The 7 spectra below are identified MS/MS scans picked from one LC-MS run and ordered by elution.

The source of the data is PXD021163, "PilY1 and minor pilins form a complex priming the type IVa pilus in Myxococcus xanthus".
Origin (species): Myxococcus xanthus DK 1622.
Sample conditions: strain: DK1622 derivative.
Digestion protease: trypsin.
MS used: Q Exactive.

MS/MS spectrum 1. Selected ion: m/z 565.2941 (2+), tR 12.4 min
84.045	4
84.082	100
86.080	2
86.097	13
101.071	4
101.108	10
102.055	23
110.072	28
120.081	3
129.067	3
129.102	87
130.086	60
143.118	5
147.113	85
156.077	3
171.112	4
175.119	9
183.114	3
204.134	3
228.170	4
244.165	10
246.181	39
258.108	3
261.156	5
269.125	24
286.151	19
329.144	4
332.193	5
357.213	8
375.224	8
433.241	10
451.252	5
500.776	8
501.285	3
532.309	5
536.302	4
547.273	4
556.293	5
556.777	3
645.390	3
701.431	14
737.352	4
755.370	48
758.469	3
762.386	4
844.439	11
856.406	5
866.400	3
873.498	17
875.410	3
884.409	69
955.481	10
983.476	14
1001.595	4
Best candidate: ERPTVGDEVK 99%
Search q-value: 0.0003
Protein's organism: Myxococcus xanthus
Residues the ladder does not order: P3-V5, G6-D7
Fragment ions:
84.045	4	imm. E-H2O
84.082	100	imm. K-NH3
86.080	2	unknown
86.097	13	unknown
101.071	4	unknown
101.108	10	imm. K
102.055	23	a1
110.072	28	unknown
120.081	3	unknown
129.067	3	unknown
129.102	87	y1-H2O
130.086	60	y1-NH3
143.118	5	unknown
147.113	85	y1
156.077	3	unknown
171.112	4	unknown
175.119	9	unknown
183.114	3	unknown
204.134	3	unknown
228.170	4	y2-H2O
244.165	10	unknown
246.181	39	y2
258.108	3	unknown
261.156	5	unknown
269.125	24	b2-NH3
286.151	19	b2
329.144	4	unknown
332.193	5	unknown
357.213	8	y3-H2O
375.224	8	y3
433.241	10	unknown
451.252	5	unknown
500.776	8	y9^2
501.285	3	unknown
532.309	5	unknown
536.302	4	unknown
547.273	4	y5
556.293	5	parent-H2O^2
556.777	3	parent-NH3^2
645.390	3	unknown
701.431	14	unknown
737.352	4	b7-H2O
755.370	48	b7
758.469	3	unknown
762.386	4	unknown
844.439	11	y8
856.406	5	unknown
866.400	3	b8-H2O
873.498	17	unknown
875.410	3	unknown
884.409	69	b8
955.481	10	a9
983.476	14	b9
1001.595	4	unknown

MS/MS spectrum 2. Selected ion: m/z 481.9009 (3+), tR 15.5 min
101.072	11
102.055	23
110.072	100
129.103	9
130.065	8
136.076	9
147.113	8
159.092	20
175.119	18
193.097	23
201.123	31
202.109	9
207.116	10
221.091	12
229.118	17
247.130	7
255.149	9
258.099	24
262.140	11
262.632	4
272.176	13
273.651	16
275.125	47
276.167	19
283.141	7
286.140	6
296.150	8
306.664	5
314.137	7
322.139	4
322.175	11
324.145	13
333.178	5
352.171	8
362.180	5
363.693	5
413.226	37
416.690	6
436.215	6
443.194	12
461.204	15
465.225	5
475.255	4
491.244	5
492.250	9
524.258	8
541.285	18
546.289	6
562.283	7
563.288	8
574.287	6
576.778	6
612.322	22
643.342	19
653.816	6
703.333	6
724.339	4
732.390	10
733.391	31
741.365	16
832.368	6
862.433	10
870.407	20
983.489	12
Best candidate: HHWLEEAQHTR 99%
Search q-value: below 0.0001
Protein's organism: Myxococcus xanthus
Residues the ladder does not order: none
Fragment ions:
101.072	11	imm. Q
102.055	23	imm. E
110.072	100	imm. H
129.103	9	unknown
130.065	8	unknown
136.076	9	unknown
147.113	8	unknown
159.092	20	imm. W
175.119	18	y1
193.097	23	unknown
201.123	31	unknown
202.109	9	unknown
207.116	10	y3^2
221.091	12	unknown
229.118	17	unknown
247.130	7	a2
255.149	9	unknown
258.099	24	unknown
262.140	11	y4-H2O^2
262.632	4	y4-NH3^2
272.176	13	unknown
273.651	16	unknown
275.125	47	b2
276.167	19	y2
283.141	7	unknown
286.140	6	unknown
296.150	8	int(HW-CO)
306.664	5	y5^2
314.137	7	unknown
322.139	4	unknown
322.175	11	unknown
324.145	13	int(HW)
333.178	5	unknown
352.171	8	b5^2
362.180	5	y6-H2O^2
363.693	5	unknown
413.226	37	y3
416.690	6	b6^2
436.215	6	y10^3
443.194	12	b3-H2O
461.204	15	b3
465.225	5	unknown
475.255	4	unknown
491.244	5	unknown
492.250	9	y8^2
524.258	8	y4-NH3
541.285	18	y4
546.289	6	unknown
562.283	7	unknown
563.288	8	unknown
574.287	6	b4
576.778	6	y9-NH3^2
612.322	22	y5
643.342	19	unknown
653.816	6	y10^2
703.333	6	b5
724.339	4	y6-NH3
732.390	10	unknown
733.391	31	unknown
741.365	16	y6
832.368	6	b6
862.433	10	unknown
870.407	20	y7
983.489	12	y8

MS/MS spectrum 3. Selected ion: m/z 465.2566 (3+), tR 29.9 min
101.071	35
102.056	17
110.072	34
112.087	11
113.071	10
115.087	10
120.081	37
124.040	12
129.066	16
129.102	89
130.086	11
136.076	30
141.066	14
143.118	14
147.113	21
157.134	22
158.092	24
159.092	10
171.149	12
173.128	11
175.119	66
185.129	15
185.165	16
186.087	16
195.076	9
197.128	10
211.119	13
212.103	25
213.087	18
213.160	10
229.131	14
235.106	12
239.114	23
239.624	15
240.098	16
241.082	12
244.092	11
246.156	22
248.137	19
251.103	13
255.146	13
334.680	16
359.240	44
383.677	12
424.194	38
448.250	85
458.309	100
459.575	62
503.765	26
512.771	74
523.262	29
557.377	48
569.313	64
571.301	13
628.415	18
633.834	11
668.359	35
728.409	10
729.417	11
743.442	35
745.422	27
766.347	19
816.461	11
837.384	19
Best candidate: THGQVQDAVVLAR 99%
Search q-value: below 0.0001
Protein's organism: Myxococcus xanthus
Residues the ladder does not order: T1-H2, G3-Q4
Fragment ions:
101.071	35	imm. Q
102.056	17	unknown
110.072	34	imm. H
112.087	11	imm. R-NH3
113.071	10	unknown
115.087	10	unknown
120.081	37	unknown
124.040	12	unknown
129.066	16	unknown
129.102	89	unknown
130.086	11	unknown
136.076	30	unknown
141.066	14	unknown
143.118	14	unknown
147.113	21	unknown
157.134	22	int(LA-CO)
158.092	24	y1-NH3
159.092	10	unknown
171.149	12	unknown
173.128	11	unknown
175.119	66	y1
185.129	15	int(LA)
185.165	16	int(VL-CO)
186.087	16	int(GQ)
195.076	9	unknown
197.128	10	unknown
211.119	13	a2
212.103	25	unknown
213.087	18	unknown
213.160	10	int(VL)
229.131	14	y2-NH3
235.106	12	unknown
239.114	23	b2
239.624	15	unknown
240.098	16	unknown
241.082	12	unknown
244.092	11	int(QD)
246.156	22	y2
248.137	19	unknown
251.103	13	unknown
255.146	13	unknown
334.680	16	unknown
359.240	44	y3
383.677	12	b7^2
424.194	38	b4
448.250	85	unknown
458.309	100	y4
459.575	62	unknown
503.765	26	unknown
512.771	74	unknown
523.262	29	b5
557.377	48	y5
569.313	64	unknown
571.301	13	unknown
628.415	18	y6
633.834	11	unknown
668.359	35	unknown
728.409	10	unknown
729.417	11	unknown
743.442	35	y7
745.422	27	unknown
766.347	19	b7
816.461	11	unknown
837.384	19	b8

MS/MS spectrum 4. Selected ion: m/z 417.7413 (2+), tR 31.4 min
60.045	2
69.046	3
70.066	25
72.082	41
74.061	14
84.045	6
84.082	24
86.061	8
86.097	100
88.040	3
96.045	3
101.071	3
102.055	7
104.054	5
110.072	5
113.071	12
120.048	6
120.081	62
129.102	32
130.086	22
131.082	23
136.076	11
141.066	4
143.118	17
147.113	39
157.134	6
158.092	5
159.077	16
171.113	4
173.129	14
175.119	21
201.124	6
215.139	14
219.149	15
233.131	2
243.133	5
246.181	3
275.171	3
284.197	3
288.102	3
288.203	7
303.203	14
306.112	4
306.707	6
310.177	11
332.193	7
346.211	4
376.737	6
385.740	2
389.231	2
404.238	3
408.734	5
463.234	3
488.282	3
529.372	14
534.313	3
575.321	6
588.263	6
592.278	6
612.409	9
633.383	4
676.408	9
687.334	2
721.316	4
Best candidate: GTM[Oxidation]LLGVK 99%
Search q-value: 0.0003
Protein's organism: Myxococcus xanthus
Residues the ladder does not order: none
Fragment ions:
60.045	2	unknown
69.046	3	unknown
70.066	25	unknown
72.082	41	imm. V
74.061	14	imm. T
84.045	6	unknown
84.082	24	imm. K-NH3
86.061	8	unknown
86.097	100	imm. L/I
88.040	3	unknown
96.045	3	unknown
101.071	3	unknown
102.055	7	unknown
104.054	5	imm. M
110.072	5	unknown
113.071	12	unknown
120.048	6	unknown
120.081	62	unknown
129.102	32	y1-H2O
130.086	22	y1-NH3
131.082	23	a2
136.076	11	unknown
141.066	4	b2-H2O
143.118	17	int(LG-CO)
147.113	39	y1
157.134	6	unknown
158.092	5	unknown
159.077	16	b2
171.113	4	int(LG)
173.129	14	unknown
175.119	21	unknown
201.124	6	unknown
215.139	14	unknown
219.149	15	unknown
233.131	2	unknown
243.133	5	unknown
246.181	3	y2
275.171	3	unknown
284.197	3	int(LLG)
288.102	3	b3-H2O
288.203	7	unknown
303.203	14	y3
306.112	4	b3
306.707	6	unknown
310.177	11	unknown
332.193	7	unknown
346.211	4	unknown
376.737	6	unknown
385.740	2	parent-CH4SO^2
389.231	2	y7^2
404.238	3	unknown
408.734	5	parent-H2O^2
463.234	3	unknown
488.282	3	unknown
529.372	14	y5
534.313	3	unknown
575.321	6	unknown
588.263	6	unknown
592.278	6	unknown
612.409	9	y6-CH4SO
633.383	4	unknown
676.408	9	y6
687.334	2	unknown
721.316	4	unknown

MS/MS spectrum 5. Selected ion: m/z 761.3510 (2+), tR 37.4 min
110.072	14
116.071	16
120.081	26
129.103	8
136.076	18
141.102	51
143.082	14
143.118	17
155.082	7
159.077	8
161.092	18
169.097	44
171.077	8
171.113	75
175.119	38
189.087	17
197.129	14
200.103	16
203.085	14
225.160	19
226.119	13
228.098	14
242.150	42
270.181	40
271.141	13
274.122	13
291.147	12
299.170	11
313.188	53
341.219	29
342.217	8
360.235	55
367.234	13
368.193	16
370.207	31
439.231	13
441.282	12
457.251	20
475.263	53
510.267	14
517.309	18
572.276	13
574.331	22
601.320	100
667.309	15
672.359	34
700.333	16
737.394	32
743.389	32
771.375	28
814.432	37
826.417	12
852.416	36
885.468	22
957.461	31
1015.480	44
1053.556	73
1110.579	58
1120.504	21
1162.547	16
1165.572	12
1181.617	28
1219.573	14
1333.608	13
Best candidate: STGGGFYDYVDGKR 99%
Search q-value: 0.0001
Residues the ladder does not order: S1-T2, G12-K13
Fragment ions:
110.072	14	unknown
116.071	16	unknown
120.081	26	imm. F
129.103	8	unknown
136.076	18	imm. Y
141.102	51	unknown
143.082	14	unknown
143.118	17	unknown
155.082	7	unknown
159.077	8	unknown
161.092	18	a2
169.097	44	unknown
171.077	8	b2-H2O
171.113	75	unknown
175.119	38	y1
189.087	17	b2
197.129	14	unknown
200.103	16	unknown
203.085	14	unknown
225.160	19	unknown
226.119	13	unknown
228.098	14	b3-H2O
242.150	42	unknown
270.181	40	unknown
271.141	13	unknown
274.122	13	unknown
291.147	12	unknown
299.170	11	unknown
313.188	53	unknown
341.219	29	unknown
342.217	8	unknown
360.235	55	y3
367.234	13	unknown
368.193	16	unknown
370.207	31	unknown
439.231	13	unknown
441.282	12	unknown
457.251	20	y4-H2O
475.263	53	y4
510.267	14	unknown
517.309	18	unknown
572.276	13	unknown
574.331	22	y5
601.320	100	unknown
667.309	15	y12^2
672.359	34	unknown
700.333	16	unknown
737.394	32	y6
743.389	32	unknown
771.375	28	unknown
814.432	37	unknown
826.417	12	unknown
852.416	36	y7
885.468	22	unknown
957.461	31	unknown
1015.480	44	y8
1053.556	73	unknown
1110.579	58	unknown
1120.504	21	unknown
1162.547	16	y9
1165.572	12	unknown
1181.617	28	unknown
1219.573	14	y10
1333.608	13	y12

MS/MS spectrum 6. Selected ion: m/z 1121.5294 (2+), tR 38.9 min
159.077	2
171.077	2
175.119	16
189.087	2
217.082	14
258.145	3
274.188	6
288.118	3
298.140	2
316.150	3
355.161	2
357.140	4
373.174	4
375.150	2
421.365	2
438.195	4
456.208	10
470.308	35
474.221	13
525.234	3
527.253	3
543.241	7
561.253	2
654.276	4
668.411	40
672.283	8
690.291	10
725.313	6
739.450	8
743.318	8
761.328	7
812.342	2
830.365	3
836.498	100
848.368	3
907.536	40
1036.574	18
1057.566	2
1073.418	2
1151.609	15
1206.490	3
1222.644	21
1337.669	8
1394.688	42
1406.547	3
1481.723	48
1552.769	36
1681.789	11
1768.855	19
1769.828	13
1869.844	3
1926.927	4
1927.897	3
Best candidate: TDVGTSEASGDADEAPAPTPVVR 99%
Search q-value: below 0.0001
Protein's organism: Myxococcus xanthus
Residues the ladder does not order: T1-D2, P18-T19, P20-V21
Fragment ions:
159.077	2	int(GT)
171.077	2	unknown
175.119	16	y1
189.087	2	a2
217.082	14	b2
258.145	3	int(VGT)
274.188	6	y2
288.118	3	int(SEA)
298.140	2	b3-H2O
316.150	3	b3
355.161	2	b4-H2O
357.140	4	unknown
373.174	4	b4
375.150	2	int(GTSE)
421.365	2	unknown
438.195	4	unknown
456.208	10	b5-H2O
470.308	35	y4
474.221	13	b5
525.234	3	unknown
527.253	3	unknown
543.241	7	b6-H2O
561.253	2	b6
654.276	4	unknown
668.411	40	y6
672.283	8	b7-H2O
690.291	10	b7
725.313	6	unknown
739.450	8	y7
743.318	8	b8-H2O
761.328	7	b8
812.342	2	unknown
830.365	3	b9-H2O
836.498	100	y8
848.368	3	b9
907.536	40	y9
1036.574	18	y10
1057.566	2	unknown
1073.418	2	unknown
1151.609	15	y11
1206.490	3	b13
1222.644	21	y12
1337.669	8	y13
1394.688	42	y14
1406.547	3	b15
1481.723	48	y15
1552.769	36	y16
1681.789	11	y17
1768.855	19	y18
1769.828	13	unknown
1869.844	3	unknown
1926.927	4	y20
1927.897	3	unknown

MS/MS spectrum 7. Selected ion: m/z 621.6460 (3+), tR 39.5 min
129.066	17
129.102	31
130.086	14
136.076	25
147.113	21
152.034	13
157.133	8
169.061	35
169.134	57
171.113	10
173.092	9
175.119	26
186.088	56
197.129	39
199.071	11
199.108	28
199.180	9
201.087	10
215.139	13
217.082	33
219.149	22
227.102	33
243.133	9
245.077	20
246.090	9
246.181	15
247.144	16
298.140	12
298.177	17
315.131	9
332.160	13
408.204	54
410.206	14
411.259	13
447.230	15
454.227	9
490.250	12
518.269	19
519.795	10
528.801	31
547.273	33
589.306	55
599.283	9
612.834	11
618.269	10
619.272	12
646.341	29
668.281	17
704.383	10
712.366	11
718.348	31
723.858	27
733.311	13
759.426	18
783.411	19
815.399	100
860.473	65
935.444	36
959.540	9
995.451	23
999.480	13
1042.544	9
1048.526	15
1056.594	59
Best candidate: MNPTHSPGLIPEAAANSR 99%
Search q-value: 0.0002
Protein's organism: Myxococcus xanthus
Residues the ladder does not order: M1-N2, P3-S6, P7-L9, A15-S17
Fragment ions:
129.066	17	unknown
129.102	31	unknown
130.086	14	unknown
136.076	25	unknown
147.113	21	unknown
152.034	13	unknown
157.133	8	unknown
169.061	35	unknown
169.134	57	unknown
171.113	10	unknown
173.092	9	unknown
175.119	26	y1
186.088	56	unknown
197.129	39	unknown
199.071	11	unknown
199.108	28	unknown
199.180	9	unknown
201.087	10	unknown
215.139	13	unknown
217.082	33	unknown
219.149	22	unknown
227.102	33	unknown
243.133	9	unknown
245.077	20	unknown
246.090	9	b2
246.181	15	unknown
247.144	16	unknown
298.140	12	int(PEA)
298.177	17	unknown
315.131	9	unknown
332.160	13	unknown
408.204	54	y8^2
410.206	14	unknown
411.259	13	unknown
447.230	15	y4
454.227	9	unknown
490.250	12	unknown
518.269	19	y5
519.795	10	unknown
528.801	31	unknown
547.273	33	unknown
589.306	55	y6
599.283	9	unknown
612.834	11	unknown
618.269	10	unknown
619.272	12	unknown
646.341	29	unknown
668.281	17	b6
704.383	10	unknown
712.366	11	unknown
718.348	31	y7
723.858	27	unknown
733.311	13	unknown
759.426	18	unknown
783.411	19	unknown
815.399	100	y8
860.473	65	unknown
935.444	36	b9
959.540	9	unknown
995.451	23	unknown
999.480	13	unknown
1042.544	9	unknown
1048.526	15	b10
1056.594	59	unknown